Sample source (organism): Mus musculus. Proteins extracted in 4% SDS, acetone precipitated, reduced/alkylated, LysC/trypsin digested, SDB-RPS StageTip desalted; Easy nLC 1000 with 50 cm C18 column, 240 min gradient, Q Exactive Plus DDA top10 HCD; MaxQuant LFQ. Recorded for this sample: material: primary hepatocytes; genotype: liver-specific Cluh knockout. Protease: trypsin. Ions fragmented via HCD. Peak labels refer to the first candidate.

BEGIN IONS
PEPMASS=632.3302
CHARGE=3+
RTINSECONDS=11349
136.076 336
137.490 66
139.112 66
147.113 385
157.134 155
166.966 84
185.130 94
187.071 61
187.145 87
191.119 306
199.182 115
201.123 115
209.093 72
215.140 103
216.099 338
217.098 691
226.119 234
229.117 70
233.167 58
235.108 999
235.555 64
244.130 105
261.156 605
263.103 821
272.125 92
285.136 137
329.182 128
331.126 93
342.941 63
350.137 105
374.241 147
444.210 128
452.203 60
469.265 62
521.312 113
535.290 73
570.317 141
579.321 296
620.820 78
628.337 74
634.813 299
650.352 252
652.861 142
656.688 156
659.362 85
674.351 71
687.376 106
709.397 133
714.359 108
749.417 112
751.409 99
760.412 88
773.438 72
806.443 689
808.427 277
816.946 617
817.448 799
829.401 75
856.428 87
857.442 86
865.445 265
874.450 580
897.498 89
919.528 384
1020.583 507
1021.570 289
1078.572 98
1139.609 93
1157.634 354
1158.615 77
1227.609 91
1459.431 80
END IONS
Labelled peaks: y1 at 147.113 | y2 at 261.156 | y3 at 374.241 | y4 at 521.312 | y5 at 650.352 | y6 at 749.417 | y7 at 806.443 | y8 at 919.528 | y9 at 1020.583 | y10 at 1157.634 | y10++ at 579.321 | y11++ at 652.861 | y12++ at 709.397 | y14++ at 816.946 | y15++ at 874.450 | b2 at 263.103 | b3 at 350.137 | y2-NH3 at 244.130 | y10-H2O++ at 570.317 | y14-NH3++ at 808.427 | y15-H2O++ at 865.445 | b11-H2O at 1227.609 | a2 at 235.108 | internal TI-CO at 187.145 | internal VE-CO at 201.123 | internal TI at 215.140 | internal SQ at 216.099 | internal VE at 229.117 | internal FH at 285.136 | internal SQL at 329.182 | internal DSQ at 331.126 | internal DSQL at 444.210 | y14++ iso1 at 817.448
Best hit: FDSQLFHTIGVEFLNK (prob. 99%)
Mass error: +3.3 ppm
Share of listed intensity explained: 67%
Bond coverage: 15 of 15
Neutral mass: 1893.969 Da